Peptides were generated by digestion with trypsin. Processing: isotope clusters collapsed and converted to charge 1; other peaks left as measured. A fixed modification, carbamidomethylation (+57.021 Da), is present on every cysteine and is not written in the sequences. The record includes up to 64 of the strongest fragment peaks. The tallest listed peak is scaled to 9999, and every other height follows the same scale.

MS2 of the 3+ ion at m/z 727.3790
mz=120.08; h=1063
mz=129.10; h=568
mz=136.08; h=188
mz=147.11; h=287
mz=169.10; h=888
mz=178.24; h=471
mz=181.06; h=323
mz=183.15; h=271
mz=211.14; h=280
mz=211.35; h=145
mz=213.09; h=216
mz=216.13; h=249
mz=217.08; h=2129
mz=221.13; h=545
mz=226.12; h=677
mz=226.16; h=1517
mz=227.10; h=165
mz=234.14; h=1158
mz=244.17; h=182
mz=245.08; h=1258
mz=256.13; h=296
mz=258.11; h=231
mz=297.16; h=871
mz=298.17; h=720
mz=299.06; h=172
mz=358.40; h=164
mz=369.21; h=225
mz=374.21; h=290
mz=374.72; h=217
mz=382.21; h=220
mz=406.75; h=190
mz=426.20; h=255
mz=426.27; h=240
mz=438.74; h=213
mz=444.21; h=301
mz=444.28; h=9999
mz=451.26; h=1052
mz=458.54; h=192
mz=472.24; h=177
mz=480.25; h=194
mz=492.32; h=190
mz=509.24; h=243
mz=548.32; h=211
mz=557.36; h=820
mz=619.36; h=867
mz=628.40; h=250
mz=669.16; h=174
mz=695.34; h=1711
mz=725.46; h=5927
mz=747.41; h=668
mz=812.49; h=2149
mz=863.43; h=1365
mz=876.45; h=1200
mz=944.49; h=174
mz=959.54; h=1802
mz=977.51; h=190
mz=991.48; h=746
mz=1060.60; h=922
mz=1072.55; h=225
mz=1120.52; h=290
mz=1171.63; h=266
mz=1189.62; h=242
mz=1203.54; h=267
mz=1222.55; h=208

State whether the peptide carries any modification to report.
No, nothing to report.

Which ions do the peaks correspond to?
147.11  y1
234.14  y2
444.28  y4
557.36  y5
628.40  y6
725.46  y7
812.49  y8
406.75  y8^2
1060.60  y10
245.08  b2
695.34  b6
863.43  b8
991.48  b9
1120.52  b10
129.10  y1-H2O
216.13  y2-H2O
426.27  y4-H2O
1171.63  y11-H2O
227.10  b4-NH3^2
217.08  a2
169.10  internal-PA
183.15  internal-IP-CO
211.14  internal-IP
226.12  internal-PQ
226.16  internal-PK
256.13  internal-SPA
258.11  internal-QE
297.16  internal-QPA
298.17  internal-PLS
369.21  internal-SPAI
426.20  internal-PAQE
451.26  internal-PKPQ
619.36  internal-PKPQPA
120.08  imm F

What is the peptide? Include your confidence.
DEPKPQPAQETFSPAIPLSK
Certainty: 0.99
Could also be: n/a

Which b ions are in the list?
b2, b6, b8, b9 and b10.